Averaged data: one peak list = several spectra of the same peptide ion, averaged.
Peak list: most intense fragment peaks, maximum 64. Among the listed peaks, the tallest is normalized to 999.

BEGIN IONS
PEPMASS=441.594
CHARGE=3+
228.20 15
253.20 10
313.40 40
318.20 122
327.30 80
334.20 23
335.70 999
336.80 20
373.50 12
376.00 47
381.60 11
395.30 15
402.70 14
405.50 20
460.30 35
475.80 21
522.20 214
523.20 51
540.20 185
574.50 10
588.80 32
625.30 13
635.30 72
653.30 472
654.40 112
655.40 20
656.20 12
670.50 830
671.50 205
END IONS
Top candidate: HDISSLPISLLK
Conf.: very strong
PTMs: none; Share of listed intensity explained: 90%; Bonds covered: 5 of 11; Organism: Schizosaccharomyces pombe; Stretches of unproven order: H1-S5, P7-I8
Peak identities:
460.30 → y4
670.50 → y6 +PI
335.70 → y6^2
540.20 → b5
653.30 → b6 +L
475.80 → b9^2 +PIS
588.80 → b11^2 +LL
522.20 → b5-H2O
635.30 → b6-H2O
318.20 → b6-H2O^2
523.20 → b5-H2O M+1
654.40 → b6 M+1
671.50 → y6 M+1

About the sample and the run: In terms of species, the sample is from Schizosaccharomyces pombe. Frag. method: CID. MS2 resolution: low (0.5 m/z tolerance).